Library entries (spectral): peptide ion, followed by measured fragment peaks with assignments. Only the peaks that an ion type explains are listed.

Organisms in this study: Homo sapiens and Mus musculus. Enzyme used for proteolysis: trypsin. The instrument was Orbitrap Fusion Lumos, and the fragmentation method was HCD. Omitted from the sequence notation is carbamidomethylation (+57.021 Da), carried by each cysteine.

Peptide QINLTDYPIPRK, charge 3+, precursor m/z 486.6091
147.113 20 y1
214.155 14 a2
305.706 18 y5++
339.167 21 b3-NH3
387.238 17 y6++
400.267 59 y3
495.275 17 y8++
513.351 12 y4
610.404 100 y5
667.341 39 b6-H2O
773.469 19 y6
830.404 14 b7-H2O
888.493 13 y7
989.540 12 y8
ID confidence: 99%

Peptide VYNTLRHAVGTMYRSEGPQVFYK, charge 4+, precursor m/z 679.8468
147.113 11 y1
235.144 47 a2
263.139 13 b2
310.177 20 y2
442.741 12 b7++
457.245 9 y3
478.260 21 b8++
527.794 8 b9++
655.081 5 y22++++
655.331 12 y22++++ 13C
655.581 6 y22++++ 13C2
675.595 9 parent-NH3++++
675.844 9 parent-NH3++++ 13C
721.026 14 b19+++
747.054 6 y19+++
747.394 10 y19+++ 13C
780.735 14 y20+++
818.750 85 y21+++
831.901 27 y14++
873.104 52 y22+++
873.438 100 y22+++ 13C
881.435 20 y15++
884.472 6 b7
916.953 6 y16++
917.457 8 y16++ 13C
1081.033 16 b19++
1130.569 6 b20++
ID confidence: 99%

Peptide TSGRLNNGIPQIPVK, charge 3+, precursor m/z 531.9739
147.113 7 y1
226.119 11 internal-PQ
339.203 11 internal-IPQ
341.219 19 y6++
343.234 29 y3
391.700 7 b8-H2O++
392.194 6 b8-NH3++
400.705 16 b8++
456.319 7 y4
526.300 4 parent-NH3+++
629.338 4 b6
681.430 100 y6
703.418 5 y13++
772.406 5 a8
783.377 4 b8-NH3
800.402 63 b8
885.491 8 a9
913.486 11 b9
ID confidence: 99%

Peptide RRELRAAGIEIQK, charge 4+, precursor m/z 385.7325
147.113 9 y1
257.161 3 y2-H2O
258.145 7 y2-NH3
304.183 4 b8+++
313.210 2 b2
341.878 9 b9+++
381.477 11 parent-NH3++++
381.727 8 parent-NH3++++ 13C
422.588 6 b11+++
447.258 12 b8-NH3++
455.771 8 b8++
465.273 3 b12+++
503.800 6 b9-NH3++
512.313 16 b9++
567.829 3 b10-H2O++
568.321 29 b10-NH3++
576.834 100 b10++
624.864 2 b11-NH3++
633.377 9 b11++
ID confidence: 99%